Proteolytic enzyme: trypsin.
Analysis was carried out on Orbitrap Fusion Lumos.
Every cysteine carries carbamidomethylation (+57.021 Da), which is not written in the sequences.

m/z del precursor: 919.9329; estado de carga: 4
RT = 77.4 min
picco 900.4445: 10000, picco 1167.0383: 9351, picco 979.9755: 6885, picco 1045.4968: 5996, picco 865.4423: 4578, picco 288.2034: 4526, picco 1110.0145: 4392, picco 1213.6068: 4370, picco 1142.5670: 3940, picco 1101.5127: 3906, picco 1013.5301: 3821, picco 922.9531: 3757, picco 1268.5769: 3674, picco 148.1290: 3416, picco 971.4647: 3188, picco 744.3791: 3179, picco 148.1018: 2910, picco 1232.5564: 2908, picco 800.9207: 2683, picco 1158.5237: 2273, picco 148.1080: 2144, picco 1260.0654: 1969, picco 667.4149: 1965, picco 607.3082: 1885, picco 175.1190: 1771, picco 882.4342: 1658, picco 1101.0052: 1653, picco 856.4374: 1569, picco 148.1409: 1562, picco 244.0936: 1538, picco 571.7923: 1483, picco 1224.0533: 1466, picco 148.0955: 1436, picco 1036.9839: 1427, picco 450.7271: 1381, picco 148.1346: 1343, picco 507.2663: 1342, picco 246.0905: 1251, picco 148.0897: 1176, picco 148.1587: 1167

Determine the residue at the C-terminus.
R, arginine.

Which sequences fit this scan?
ELRETVGDLEAMNEMNDELQENARETELELR
Reliability: firm, 99%

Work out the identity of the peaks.
y1	175.1190
int NE	244.0936
int MN	246.0905
y2	288.2034
b8^2	450.7271
b9^2	507.2663
b10^2	571.7923
b11^2	607.3082
y12^2	744.3791
y13^2	800.9207
y14-18^2	856.4374
y14^2	865.4423
b8-18	882.4342
b8	900.4445
y15^2	922.9531
y16-17^2	971.4647
y16^2	979.9755
b9	1013.5301
y17-17^2	1036.9839
y17^2	1045.4968
y18-18^2	1101.0052
y18-17^2	1101.5127
y18^2	1110.0145
b10	1142.5670
y19-17^2	1158.5237
y19^2	1167.0383
b11	1213.6068
b21^2	1224.0533
y20^2	1232.5564

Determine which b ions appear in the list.
b8, b9, b10, b11 and b21.